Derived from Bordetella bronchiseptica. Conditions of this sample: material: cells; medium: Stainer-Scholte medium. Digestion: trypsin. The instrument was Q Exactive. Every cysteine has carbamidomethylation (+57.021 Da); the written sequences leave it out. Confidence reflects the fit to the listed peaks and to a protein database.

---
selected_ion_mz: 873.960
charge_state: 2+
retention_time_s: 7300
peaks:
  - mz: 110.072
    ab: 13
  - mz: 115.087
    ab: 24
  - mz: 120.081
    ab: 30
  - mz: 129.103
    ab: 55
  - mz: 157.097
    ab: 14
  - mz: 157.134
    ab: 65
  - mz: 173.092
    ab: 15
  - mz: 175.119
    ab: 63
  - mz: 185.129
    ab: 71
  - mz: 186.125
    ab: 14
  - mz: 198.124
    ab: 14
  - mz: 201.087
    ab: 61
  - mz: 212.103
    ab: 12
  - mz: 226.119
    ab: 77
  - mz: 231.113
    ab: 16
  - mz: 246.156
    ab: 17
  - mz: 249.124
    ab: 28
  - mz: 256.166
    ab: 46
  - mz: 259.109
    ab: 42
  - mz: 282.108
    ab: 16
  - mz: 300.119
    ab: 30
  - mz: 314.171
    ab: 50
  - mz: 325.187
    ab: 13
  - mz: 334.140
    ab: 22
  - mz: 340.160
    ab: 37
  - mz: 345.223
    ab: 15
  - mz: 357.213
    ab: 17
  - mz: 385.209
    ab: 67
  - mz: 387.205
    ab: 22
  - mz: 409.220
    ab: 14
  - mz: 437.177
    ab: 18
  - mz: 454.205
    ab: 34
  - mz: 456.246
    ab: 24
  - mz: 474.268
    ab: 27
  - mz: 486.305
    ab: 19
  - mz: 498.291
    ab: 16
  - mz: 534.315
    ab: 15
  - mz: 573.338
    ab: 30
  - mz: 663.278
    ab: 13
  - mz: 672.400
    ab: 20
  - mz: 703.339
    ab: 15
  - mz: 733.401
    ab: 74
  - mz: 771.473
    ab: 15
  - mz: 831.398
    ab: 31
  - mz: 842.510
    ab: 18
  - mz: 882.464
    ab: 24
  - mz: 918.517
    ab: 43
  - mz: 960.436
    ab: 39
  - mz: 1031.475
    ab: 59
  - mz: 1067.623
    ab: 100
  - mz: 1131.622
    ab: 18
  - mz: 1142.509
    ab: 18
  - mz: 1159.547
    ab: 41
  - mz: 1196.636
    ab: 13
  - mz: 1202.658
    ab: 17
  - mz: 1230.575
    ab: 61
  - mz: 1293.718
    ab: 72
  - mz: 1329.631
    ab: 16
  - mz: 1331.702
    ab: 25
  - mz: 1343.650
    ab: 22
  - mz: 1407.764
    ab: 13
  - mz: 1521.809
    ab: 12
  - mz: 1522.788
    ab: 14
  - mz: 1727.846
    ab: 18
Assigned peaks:
y1 +R	175.119
y4 +PIT	486.305
y5 +S	573.338
y6 +V	672.400
y7 +V	771.473
y8 +A	842.510
y10 +PQ	1067.623
y10++	534.315
y12 +PE	1293.718
y13 +N	1407.764
y14 +N	1521.809
b2 +PQ	226.119
b3 +N	340.160
b4 +N	454.205
b4-NH3	437.177
b6-NH3	663.278
a2	198.124
internal-AVVS	357.213
Potential peptides:
* PQNNPEPQAVVSPITR (99%)
PTMs: none
Chemical formula: C75H123N23O25
Cleavages seen: 10 of 15
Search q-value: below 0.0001
Observed mass: 1745.905 Da
Residues the ladder does not order: P1-Q2, P5-E6, P7-Q8, P13-T15